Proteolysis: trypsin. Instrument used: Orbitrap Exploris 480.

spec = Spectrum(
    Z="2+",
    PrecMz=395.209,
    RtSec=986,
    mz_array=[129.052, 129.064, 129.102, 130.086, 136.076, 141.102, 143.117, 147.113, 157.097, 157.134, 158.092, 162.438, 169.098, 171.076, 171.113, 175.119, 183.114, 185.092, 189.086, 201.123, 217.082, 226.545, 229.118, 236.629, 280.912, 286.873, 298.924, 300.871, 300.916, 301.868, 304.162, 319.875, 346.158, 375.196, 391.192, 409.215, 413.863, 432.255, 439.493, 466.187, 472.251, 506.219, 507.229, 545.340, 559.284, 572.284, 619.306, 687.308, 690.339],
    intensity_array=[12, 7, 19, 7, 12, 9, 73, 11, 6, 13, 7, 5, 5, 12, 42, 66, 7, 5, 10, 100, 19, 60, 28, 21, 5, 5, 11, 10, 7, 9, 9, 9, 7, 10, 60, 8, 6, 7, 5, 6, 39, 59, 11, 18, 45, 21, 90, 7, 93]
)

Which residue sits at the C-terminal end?
Arginine [R].

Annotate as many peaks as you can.
175.119: y1 +R
304.162: y2 +E
391.192: y3 +S
506.219: y4 +D
619.306: y5 +L
690.339: y6 +A
171.113: b2 +VA
158.092: y1-NH3
143.117: a2
189.086: internal SE-CO
201.123: internal LD-CO
217.082: internal SE
229.118: internal LD

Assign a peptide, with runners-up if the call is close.
VALDSER
Estimated confidence: 99%

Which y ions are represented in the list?
y1, y2, y3, y4, y5 and y6.

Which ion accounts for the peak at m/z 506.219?
The signal at m/z 506.219 corresponds to y4, namely the last 4 residues (DSER), charge 1+.

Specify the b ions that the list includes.
b2.

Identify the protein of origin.
Coenzyme Q-binding protein COQ10 START domain-containing protein (FOMPIDRAFT_1129080, S8F608, Fomitopsis schrenkii), residues 145 to 151.